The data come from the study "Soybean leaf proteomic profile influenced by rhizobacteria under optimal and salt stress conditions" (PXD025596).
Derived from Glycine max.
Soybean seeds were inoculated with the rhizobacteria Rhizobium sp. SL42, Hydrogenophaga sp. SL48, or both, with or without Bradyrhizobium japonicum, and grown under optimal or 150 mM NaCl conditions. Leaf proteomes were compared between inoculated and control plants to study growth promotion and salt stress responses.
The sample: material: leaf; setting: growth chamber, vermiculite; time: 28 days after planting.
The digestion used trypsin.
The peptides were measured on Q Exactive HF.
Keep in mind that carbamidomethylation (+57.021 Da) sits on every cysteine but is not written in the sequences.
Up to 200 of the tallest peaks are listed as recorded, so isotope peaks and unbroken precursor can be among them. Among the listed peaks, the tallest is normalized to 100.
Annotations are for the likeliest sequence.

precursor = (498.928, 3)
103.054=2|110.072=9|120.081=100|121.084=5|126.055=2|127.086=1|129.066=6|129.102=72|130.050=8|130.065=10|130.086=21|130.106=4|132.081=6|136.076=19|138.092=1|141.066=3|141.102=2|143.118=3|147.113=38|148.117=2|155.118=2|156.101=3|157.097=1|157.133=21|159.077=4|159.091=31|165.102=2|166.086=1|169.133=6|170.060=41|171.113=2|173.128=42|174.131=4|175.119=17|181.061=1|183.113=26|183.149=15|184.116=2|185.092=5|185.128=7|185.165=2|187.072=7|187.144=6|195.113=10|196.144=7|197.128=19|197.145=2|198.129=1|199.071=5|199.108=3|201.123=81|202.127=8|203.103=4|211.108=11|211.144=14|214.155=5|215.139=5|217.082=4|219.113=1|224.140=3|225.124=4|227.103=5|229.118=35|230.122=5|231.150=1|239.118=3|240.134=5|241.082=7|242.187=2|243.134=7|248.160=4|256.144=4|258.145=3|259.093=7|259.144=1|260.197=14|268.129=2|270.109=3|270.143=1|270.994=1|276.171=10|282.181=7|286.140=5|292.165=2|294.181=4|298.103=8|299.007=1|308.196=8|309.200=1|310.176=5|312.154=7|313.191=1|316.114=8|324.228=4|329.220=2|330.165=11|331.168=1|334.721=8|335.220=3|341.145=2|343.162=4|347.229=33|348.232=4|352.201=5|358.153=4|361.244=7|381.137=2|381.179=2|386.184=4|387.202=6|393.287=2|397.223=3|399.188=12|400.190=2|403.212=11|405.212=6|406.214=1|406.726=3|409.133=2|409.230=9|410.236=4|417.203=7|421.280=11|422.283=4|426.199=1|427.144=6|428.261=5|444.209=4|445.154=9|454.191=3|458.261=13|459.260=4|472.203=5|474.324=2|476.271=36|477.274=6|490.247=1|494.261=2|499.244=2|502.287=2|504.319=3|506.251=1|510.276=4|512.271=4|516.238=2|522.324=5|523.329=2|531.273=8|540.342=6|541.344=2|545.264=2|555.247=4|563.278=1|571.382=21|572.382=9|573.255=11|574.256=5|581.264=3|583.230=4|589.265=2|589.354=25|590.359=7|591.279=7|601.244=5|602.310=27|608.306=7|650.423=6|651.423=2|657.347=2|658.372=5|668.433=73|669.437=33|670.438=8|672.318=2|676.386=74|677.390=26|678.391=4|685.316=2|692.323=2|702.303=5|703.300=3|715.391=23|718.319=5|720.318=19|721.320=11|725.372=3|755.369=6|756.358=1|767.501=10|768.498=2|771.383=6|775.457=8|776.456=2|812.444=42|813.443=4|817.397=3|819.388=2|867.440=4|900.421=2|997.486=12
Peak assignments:
120.081 imm F
676.386 y6
129.102 y1-H2O
147.113 y1
476.271 y4
347.229 y3
677.390 y6 isotope
589.354 y5
130.086 y1-NH3
720.318 b6
260.197 y2
458.261 y4-H2O
330.165 internal SLE
721.320 b6 isotope
276.171 b2
445.154 internal EGEE
775.457 y7
298.103 internal EGE-H2O
316.114 internal EGE
591.279 b5
312.154 internal SLE-H2O
590.359 y5 isotope
477.274 y4 isotope
387.202 b3-H2O
405.212 b3
658.372 y6-H2O
702.303 b6-H2O
121.084 imm F isotope
444.209 internal KEGE
348.232 y3 isotope
678.391 y6 2nd isotope
459.260 y4-H2O isotope
776.456 y7 isotope
242.187 y2-H2O
692.323 a6
819.388 b7
329.220 y3-H2O
148.117 y1 isotope
331.168 internal SLE isotope
406.214 b3 isotope
259.144 b2-NH3
ID: FKEGEEVSLESLK, confident
Elemental formula: C66H107N15O24; Calculated monoisotopic mass: 1493.7613 Da; Intensity explained: 35%; Bonds covered: 10 of 12; Protein's organism: Glycine max; Neutral mass: 1493.762 Da; Stretches of unproven order: F1-K2, G4-E5